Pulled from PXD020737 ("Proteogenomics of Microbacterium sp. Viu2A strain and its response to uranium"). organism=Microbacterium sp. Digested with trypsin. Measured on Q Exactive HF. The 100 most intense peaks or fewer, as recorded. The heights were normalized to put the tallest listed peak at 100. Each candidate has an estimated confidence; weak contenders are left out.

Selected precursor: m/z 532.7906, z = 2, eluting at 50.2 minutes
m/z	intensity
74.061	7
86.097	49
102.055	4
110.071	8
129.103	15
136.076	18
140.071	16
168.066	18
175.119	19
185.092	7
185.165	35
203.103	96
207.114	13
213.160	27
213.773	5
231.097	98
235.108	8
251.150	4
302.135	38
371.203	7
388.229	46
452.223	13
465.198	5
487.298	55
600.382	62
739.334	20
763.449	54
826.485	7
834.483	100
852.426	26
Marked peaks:
175.12	y1
388.23	y4
487.30	y5
600.38	y6
763.45	y7
834.48	y8
231.10	b2
302.14	b3
465.20	b4
371.20	y4-NH3
74.06	a1
203.10	a2
185.17	internal-LV-CO
207.11	internal-AY-CO
213.16	internal-LV
235.11	internal-AY
86.10	immonium L/I
102.06	immonium E
136.08	immonium Y
First choice: TEAYLVGGVR (prob. 99%)
Mods: none
Precursor error: +0.4 ppm